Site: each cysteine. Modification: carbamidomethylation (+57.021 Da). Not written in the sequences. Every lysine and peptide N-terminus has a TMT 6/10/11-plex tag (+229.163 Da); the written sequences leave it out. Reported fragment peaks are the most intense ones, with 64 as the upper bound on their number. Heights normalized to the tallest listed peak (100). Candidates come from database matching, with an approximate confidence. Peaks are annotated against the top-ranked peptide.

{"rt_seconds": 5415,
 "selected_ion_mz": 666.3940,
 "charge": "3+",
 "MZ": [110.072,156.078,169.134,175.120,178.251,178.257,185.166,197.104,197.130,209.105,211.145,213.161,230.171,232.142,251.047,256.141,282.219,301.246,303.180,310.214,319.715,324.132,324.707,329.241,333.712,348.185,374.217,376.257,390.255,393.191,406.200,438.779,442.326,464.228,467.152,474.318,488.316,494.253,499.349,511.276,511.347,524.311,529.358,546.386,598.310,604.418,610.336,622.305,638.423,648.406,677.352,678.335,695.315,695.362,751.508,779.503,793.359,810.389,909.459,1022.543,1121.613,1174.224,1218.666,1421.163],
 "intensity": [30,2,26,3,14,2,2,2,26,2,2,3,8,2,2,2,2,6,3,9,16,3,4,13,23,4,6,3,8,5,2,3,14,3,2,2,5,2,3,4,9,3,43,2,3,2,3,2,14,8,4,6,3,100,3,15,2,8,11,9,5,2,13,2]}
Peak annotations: 110.072 -> Imm-H, 169.134 -> int PV-CO, 175.120 -> y1, 185.166 -> int VI-CO, 197.130 -> int PV, 209.105 -> int HA, 211.145 -> int LP, 213.161 -> int VI, 230.171 -> tag ion, 232.142 -> y2, 256.141 -> y5++, 301.246 -> a1, 303.180 -> y3, 310.214 -> int LPV, 324.707 -> b4-H2O++, 329.241 -> b1, 333.712 -> b4++, 348.185 -> y7++, 374.217 -> y4, 390.255 -> b5++, 393.191 -> int PSHA, 438.779 -> b6++, 442.326 -> b2, 464.228 -> int PSHAA, 488.316 -> b7++, 494.253 -> y5-NH3, 511.276 -> y5, 511.347 -> b3-H2O, 524.311 -> int PVIVD, 529.358 -> b3, 598.310 -> y6, 648.406 -> b4-H2O, 677.352 -> y7-H2O, 678.335 -> y7-NH3, 695.362 -> y7, 751.508 -> a5, 779.503 -> b5, 793.359 -> y8-NH3, 810.389 -> y8, 909.459 -> y9, 1022.543 -> y10, 1121.613 -> y11, 1218.666 -> y12
Candidate sequences:
1. VLSHLPVIVDPSHAAGR (99%)
Modified residues: only the fixed ones
Molecular formula: C87[13C]4H150N25[15N]O24
Mass error: +9.0 ppm
Intensity explained: 84%
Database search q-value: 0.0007
Protein: Phospho-2-dehydro-3-deoxyheptonate aldolase (Dhaf_1152, B8G0Z6)
Protein positions: 192-208
Stretches of unproven order: none

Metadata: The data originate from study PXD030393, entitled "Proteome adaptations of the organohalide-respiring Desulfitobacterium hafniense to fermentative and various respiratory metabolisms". Species of origin: Desulfitobacterium hafniense DCB-2. Sample details: strain: DCB-2; material: cells; extract: OFF-Gel peptide fraction; fraction: 10. Peptides were produced with trypsin as the protease. The measurements used Orbitrap Fusion Lumos as the mass spectrometer and HCD for fragmentation.